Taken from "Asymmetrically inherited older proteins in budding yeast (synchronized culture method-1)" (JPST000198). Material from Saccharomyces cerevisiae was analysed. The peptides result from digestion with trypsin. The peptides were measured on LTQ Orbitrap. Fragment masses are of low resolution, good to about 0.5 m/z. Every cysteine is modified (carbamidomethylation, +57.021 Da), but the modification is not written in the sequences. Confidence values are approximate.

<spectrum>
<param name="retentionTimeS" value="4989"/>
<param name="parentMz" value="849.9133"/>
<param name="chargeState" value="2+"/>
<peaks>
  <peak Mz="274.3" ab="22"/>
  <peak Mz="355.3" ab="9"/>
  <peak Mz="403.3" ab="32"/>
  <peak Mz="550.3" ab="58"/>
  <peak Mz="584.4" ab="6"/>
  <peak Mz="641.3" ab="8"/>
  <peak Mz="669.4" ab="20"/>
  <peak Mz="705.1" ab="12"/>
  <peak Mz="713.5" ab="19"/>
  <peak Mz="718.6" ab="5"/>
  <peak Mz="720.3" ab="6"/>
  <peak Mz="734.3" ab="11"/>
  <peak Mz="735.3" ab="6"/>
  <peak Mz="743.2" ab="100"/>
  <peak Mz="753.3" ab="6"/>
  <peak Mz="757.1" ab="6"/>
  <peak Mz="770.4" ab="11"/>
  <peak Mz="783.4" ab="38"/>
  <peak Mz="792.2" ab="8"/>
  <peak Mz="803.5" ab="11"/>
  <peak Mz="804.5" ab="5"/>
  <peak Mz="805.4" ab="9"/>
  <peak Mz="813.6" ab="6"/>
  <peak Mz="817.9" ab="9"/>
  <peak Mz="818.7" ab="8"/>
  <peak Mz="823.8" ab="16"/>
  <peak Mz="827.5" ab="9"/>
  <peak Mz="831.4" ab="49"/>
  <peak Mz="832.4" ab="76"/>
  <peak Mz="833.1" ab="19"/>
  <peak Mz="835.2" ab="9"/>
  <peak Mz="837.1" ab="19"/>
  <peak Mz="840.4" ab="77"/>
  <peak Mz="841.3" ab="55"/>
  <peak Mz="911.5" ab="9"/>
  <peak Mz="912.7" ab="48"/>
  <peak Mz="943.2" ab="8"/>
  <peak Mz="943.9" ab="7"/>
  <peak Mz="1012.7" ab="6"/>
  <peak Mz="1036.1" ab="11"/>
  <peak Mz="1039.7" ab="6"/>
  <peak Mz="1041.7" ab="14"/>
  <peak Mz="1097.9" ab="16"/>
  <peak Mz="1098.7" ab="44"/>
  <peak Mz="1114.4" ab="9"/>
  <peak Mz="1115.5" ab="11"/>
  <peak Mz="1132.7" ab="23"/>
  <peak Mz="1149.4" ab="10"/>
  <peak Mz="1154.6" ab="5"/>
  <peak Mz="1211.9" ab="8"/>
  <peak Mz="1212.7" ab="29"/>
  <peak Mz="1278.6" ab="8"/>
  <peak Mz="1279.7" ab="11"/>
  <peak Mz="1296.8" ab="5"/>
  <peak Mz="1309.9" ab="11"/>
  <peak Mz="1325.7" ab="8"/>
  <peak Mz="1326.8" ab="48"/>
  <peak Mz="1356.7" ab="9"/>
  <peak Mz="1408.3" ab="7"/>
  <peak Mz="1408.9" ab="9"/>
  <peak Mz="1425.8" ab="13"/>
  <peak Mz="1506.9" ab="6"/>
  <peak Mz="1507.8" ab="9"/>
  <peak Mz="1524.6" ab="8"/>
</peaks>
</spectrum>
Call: WSVNNGEENLFEVR(+6) [0.99]
Modified residues: a heavy SILAC label on R14; Precursor error: +0.9 ppm; Explained intensity: 30%
Ions assigned: 274.3 (b2), 355.3 (b3-H2O), 584.4 (b5-NH3), 641.3 (b6-NH3), 669.4 (y5), 713.5 (y12^2), 757.1 (y13^2), 770.4 (b7-NH3), 783.4 (y6), 912.7 (y7), 1012.7 (b9-H2O), 1041.7 (y8), 1098.7 (y9), 1212.7 (y10), 1326.8 (y11), 1408.9 (y12-NH3), 1425.8 (y12)